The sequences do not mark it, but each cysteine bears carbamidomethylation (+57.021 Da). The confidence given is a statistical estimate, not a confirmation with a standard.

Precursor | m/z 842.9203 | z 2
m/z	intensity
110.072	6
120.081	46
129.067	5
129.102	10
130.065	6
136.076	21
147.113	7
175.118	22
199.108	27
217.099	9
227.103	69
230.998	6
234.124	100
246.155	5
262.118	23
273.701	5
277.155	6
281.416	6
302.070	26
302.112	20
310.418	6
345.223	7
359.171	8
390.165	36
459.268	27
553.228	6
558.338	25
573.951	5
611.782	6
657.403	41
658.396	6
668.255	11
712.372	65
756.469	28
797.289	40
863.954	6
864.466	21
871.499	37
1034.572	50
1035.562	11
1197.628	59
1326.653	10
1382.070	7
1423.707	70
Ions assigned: 175.118 = y1 | 246.155 = y2 | 345.223 = y3 | 459.268 = y4 | 558.338 = y5 | 657.403 = y6 | 756.469 = y7 | 871.499 = y8 | 1034.572 = y9 | 1197.628 = y10 | 1326.653 = y11 | 1423.707 = y12 | 712.372 = y12++ | 262.118 = b2 | 359.171 = b3 | 234.124 = a2 | 199.108 = internal-PE-CO | 227.103 = internal-PE | 390.165 = internal-PEY | 553.228 = internal-PEYY | 668.255 = internal-PEYYD | 120.081 = immonium F | 136.076 = immonium Y
Ranking:
1. NFPEYYDVVVNVAR (99%)
Formula: C78H113N19O23
Precursor error: +0.2 ppm
Explained intensity: 79%
Bonds covered: 12 of 13
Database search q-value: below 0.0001
Neutral mass: 1683.826 Da
Residues whose order the peaks leave open: N1-F2

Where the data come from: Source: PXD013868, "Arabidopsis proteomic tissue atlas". The sample derives from Arabidopsis thaliana. Recorded for this sample: strain: Columbia-0; genotype: wild type. Protein cleavage by trypsin. Instrument: Q Exactive HF; fragmentation: HCD.